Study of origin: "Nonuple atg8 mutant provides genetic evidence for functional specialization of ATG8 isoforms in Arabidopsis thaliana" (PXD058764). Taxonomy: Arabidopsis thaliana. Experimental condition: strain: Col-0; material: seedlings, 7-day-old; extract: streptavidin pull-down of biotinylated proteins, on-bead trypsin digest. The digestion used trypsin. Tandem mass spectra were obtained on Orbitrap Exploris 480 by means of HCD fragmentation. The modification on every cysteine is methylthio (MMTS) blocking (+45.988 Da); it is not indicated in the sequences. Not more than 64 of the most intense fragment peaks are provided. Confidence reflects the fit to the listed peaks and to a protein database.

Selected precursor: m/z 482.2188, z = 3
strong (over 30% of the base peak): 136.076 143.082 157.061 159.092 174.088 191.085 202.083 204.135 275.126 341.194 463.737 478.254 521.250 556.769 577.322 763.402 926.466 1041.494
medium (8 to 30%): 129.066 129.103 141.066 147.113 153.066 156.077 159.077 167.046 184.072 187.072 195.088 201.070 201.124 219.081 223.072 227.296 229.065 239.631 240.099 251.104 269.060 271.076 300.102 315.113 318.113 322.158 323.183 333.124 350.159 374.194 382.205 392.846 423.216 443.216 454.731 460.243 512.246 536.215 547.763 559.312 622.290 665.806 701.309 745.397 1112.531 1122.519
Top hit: NSMADYWVHHGK
Reliability: 99%
Chemical formula: C64H89N19O18S
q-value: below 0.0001
Peak labels:
y1-H2O	129.103
immonium Y	136.076
y1	147.113
internal AD-CO	159.077
immonium W	159.092
a2	174.088
b2-H2O	184.072
internal AD	187.072
internal SM-CO	191.085
internal HG	195.088
internal SM-H2O	201.070
b2	202.083
y2	204.135
internal SM	219.081
y4++	239.631
internal HH	275.126
b3-H2O	315.113
internal MAD	318.113
y3-H2O	323.183
b3	333.124
y3	341.194
internal VHH	374.194
y6++	382.205
internal WVH	423.216
y4-H2O	460.243
y7++	463.737
y4	478.254
y8-H2O++	512.246
y8++	521.250
internal ADYW	536.215
y9-H2O++	547.763
y9++	556.769
y5	577.322
y10++	622.290
y11++	665.806
y6	763.402
y7	926.466
y8	1041.494
y9	1112.531